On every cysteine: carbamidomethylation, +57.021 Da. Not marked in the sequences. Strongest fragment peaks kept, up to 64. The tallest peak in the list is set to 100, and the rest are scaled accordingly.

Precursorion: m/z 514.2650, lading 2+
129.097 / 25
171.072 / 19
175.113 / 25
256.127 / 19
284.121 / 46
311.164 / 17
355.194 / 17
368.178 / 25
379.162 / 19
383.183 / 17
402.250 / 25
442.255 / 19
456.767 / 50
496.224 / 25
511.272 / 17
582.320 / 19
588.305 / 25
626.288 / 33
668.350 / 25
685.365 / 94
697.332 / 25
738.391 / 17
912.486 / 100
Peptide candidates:
1) DARPGEVQR	high, 95%
Elemental formula: C41H70N16O15 | Matched intensity: 46% | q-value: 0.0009 | Residues the ladder does not order: A2-R3, G5-E6, V7-R9
Fragment assignments: 402.25 y3; 588.31 y5; 685.37 y6; 912.49 y8; 626.29 b6; 284.12 int. PGE

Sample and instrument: The study checks expression of a recombinant fusion protein (MPB70 C-terminal region with the SARS-CoV-2 spike receptor-binding domain) in Mycobacterium bovis BCG. Culture filtrate and cell lysate of parental BCG and recombinant BCG 70C-RBD were separated by SDS-PAGE, and bands near 40 and 60 kDa were analysed by LC-MS/MS. Sample details: organism: Mycobacterium bovis BCG; medium: Sauton medium; extract: SDS-PAGE gel band, in-gel trypsin digest. Proteins were cut into peptides with trypsin. Run on TripleTOF 5600.